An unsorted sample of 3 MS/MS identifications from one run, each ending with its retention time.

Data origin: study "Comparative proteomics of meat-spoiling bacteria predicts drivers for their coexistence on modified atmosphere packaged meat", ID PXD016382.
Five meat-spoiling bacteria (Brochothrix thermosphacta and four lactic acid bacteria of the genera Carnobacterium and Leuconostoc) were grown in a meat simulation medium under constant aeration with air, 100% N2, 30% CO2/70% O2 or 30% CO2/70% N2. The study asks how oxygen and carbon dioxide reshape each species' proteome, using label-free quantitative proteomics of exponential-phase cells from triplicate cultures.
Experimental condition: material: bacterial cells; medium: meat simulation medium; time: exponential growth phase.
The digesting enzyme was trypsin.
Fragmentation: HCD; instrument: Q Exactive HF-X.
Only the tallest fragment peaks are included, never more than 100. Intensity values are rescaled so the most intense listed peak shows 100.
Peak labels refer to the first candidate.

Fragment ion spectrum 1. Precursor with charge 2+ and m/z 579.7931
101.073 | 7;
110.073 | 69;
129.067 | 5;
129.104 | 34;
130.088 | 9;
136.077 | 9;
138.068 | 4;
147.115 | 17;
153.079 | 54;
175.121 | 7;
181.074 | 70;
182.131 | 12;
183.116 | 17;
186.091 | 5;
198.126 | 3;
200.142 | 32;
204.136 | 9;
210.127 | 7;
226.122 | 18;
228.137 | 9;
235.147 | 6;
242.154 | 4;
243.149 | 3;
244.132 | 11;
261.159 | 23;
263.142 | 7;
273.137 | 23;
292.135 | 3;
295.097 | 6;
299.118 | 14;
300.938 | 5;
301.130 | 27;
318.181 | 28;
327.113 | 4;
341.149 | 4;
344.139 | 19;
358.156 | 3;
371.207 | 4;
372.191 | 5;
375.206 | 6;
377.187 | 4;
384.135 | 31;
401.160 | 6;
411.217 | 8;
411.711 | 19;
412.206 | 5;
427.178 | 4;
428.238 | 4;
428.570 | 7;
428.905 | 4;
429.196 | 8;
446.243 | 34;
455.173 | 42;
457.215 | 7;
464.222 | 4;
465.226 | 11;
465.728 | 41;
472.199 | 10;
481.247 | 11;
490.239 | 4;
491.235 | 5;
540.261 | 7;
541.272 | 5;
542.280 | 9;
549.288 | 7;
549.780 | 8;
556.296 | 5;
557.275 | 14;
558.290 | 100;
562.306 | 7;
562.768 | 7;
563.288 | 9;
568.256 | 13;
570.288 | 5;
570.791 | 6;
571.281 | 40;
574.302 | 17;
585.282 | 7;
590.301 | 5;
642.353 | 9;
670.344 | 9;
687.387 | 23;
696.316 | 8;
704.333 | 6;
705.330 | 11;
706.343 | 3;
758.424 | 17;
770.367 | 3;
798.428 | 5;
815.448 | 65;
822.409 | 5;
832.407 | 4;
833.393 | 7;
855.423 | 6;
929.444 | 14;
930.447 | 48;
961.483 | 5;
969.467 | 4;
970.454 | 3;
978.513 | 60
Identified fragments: 181.074 [b1+]; 110.073 [imm H]; 815.448 [y8+]; 978.513 [y9+]; 153.079 [a1+]; 571.281 [parent-NH3++]; 129.104 [y1-H2O+]; 446.243 [y4+]; 261.159 [y2+]; 687.387 [y6+]; 344.139 [b2+]; 758.424 [y7+]; 147.115 [y1+]; 574.302 [y5+]; 557.275 [y5-NH3+]; 244.132 [y2-NH3+]; 481.247 [y9-NH3++]; 472.199 [b4+]; 136.077 [imm Y]; 130.088 [y1-NH3+]; 696.316 [b6-NH3+]; 101.073 [imm Q]; 585.282 [b5+]; 570.791 [parent-H2O++]; 401.160 [b3+]; 961.483 [y9-NH3+]; 186.091 [int QG]; 798.428 [y8-NH3+]; 129.067 [int GA]; 372.191 [y3-NH3+]; 242.154 [int LQ]; 371.207 [y3-H2O+]; 770.367 [b7+]; 292.135 [int YGA]; 243.149 [y2-H2O+]
Hits:
1. [Carbamyl]-HYGALQGQNK (high)
tR = 28.7 min

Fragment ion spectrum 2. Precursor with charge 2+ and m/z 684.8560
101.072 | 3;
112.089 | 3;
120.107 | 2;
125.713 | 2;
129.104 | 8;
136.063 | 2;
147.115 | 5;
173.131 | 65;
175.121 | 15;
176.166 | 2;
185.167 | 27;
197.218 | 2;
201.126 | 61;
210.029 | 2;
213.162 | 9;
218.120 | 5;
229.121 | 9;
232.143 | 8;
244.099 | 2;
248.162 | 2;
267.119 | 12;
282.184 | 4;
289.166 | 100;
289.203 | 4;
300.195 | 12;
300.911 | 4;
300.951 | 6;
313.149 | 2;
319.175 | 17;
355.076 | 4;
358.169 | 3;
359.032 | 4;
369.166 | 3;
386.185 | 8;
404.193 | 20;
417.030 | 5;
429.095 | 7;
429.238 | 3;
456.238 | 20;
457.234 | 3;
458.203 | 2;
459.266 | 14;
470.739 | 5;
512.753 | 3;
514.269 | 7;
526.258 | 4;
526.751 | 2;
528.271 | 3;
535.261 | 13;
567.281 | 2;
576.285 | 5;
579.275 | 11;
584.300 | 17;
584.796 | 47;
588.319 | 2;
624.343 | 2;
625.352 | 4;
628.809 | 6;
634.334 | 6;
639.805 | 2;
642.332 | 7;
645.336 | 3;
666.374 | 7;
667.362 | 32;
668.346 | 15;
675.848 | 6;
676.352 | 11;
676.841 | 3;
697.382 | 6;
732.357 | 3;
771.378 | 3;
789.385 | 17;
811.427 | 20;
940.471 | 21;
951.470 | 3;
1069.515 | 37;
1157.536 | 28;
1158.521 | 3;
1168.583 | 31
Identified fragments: 173.131 [a2+]; 201.126 [b2+]; 584.796 [y10++]; 1069.515 [y9+]; 1168.583 [y10+]; 940.471 [y8+]; 456.238 [y4+]; 811.427 [y7+]; 584.300 [y5+]; 319.175 [y3+]; 175.121 [y1+]; 535.261 [y9++]; 300.195 [b3+]; 229.121 [int VE]; 232.143 [y2+]; 697.382 [y6+]; 675.848 [parent-H2O++]; 634.334 [y11++]; 576.285 [y10-NH3++]; 470.739 [y8++]; 526.258 [y9-H2O++]; 282.184 [b3-H2O+]; 101.072 [imm Q]; 457.234 [int VVEE]; 112.089 [imm R-NH3]; 429.238 [b4+]; 526.751 [y9-NH3++]
Hits:
1. TVVEENIQHSGR (very high)
tR = 27.9 min

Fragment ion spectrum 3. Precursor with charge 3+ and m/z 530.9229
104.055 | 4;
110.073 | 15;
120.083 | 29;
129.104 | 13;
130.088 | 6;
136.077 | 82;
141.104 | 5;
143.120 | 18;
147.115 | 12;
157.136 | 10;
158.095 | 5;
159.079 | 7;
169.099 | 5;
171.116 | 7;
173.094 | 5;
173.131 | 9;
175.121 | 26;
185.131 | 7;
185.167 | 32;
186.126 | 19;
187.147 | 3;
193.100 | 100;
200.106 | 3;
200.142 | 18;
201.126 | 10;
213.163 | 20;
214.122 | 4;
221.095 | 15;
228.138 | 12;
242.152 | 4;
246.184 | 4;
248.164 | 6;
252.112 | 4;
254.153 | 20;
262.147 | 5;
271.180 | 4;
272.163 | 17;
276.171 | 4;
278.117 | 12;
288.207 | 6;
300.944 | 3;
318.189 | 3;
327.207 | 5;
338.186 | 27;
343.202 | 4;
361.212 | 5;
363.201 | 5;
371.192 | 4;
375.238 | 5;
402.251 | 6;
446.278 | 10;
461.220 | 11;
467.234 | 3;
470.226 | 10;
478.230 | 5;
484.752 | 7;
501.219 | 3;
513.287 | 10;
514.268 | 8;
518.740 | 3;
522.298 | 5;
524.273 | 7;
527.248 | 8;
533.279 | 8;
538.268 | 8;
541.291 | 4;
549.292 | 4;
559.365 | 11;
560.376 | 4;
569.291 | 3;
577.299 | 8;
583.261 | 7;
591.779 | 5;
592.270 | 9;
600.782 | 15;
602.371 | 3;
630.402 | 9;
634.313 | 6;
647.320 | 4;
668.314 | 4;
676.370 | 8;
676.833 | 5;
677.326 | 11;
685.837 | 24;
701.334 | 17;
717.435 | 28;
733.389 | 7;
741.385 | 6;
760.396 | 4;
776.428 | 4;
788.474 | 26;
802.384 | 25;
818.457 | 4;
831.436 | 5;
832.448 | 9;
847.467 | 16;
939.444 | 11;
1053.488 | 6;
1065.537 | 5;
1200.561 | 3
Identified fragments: 193.100 [a2+]; 136.077 [imm Y]; 120.083 [imm F]; 338.186 [y2+]; 175.121 [y1+]; 802.384 [y6+]; 685.837 [y11++]; 143.120 [int GI-CO]; 701.334 [y5+]; 221.095 [b2+]; 110.073 [imm H]; 600.782 [y9++]; 278.117 [b3+]; 677.326 [y11-NH3++]; 939.444 [y7+]; 461.220 [y7-H2O++]; 470.226 [y7++]; 592.270 [y9-NH3++]; 527.248 [b9++]; 538.268 [b5+]; 171.116 [int GI]; 1053.488 [b9+]; 634.313 [b6-H2O+]; 676.833 [y11-H2O++]; 158.095 [y1-NH3+]; 591.779 [y9-H2O++]; 252.112 [int NH]; 518.740 [b9-NH3++]; 467.234 [y3+]; 1200.561 [y9+]
Hits:
1. GYGIFNHTYAEYR (very high)
tR = 44.4 min